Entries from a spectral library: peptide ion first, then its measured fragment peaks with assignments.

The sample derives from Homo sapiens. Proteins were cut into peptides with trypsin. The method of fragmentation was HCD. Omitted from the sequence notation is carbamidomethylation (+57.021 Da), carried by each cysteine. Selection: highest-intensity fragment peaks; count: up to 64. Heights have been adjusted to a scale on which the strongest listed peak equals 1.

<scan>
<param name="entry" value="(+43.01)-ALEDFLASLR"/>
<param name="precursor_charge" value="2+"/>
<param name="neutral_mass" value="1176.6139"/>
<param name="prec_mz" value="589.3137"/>
<mzs>102.055 115.051 120.081 129.102 136.076 157.133 158.092 159.077 159.091 175.119 185.129 199.072 200.140 201.124 202.082 215.140 228.135 243.134 282.919 288.203 358.161 375.236 429.194 446.272 472.202 559.353 706.423 722.443 821.453 918.060 932.483 950.489 1063.580 1096.033</mzs>
<intensities>0.14 0.28 0.78 0.13 0.37 0.43 0.09 0.08 0.09 0.69 0.30 0.08 0.16 0.14 0.08 0.27 0.59 0.35 0.09 0.33 0.47 0.39 0.09 0.76 0.09 0.59 0.75 0.08 1.00 0.08 0.09 0.98 0.15 0.08</intensities>
<ann>"E immonium" "b1" "F immonium" "" "" "int(LA-CO)" "y1-NH3" "int(AS)" "" "y1" "int(LA)" "" "a2" "int(SL)" "" "int(LE-CO)" "b2" "int(LE)" "" "y2" "int(LED)" "y3" "" "y4" "b4" "y5" "y6" "" "y7" "" "y8-H2O" "y8" "y9" ""</ann>
</scan>
Match probability: 99%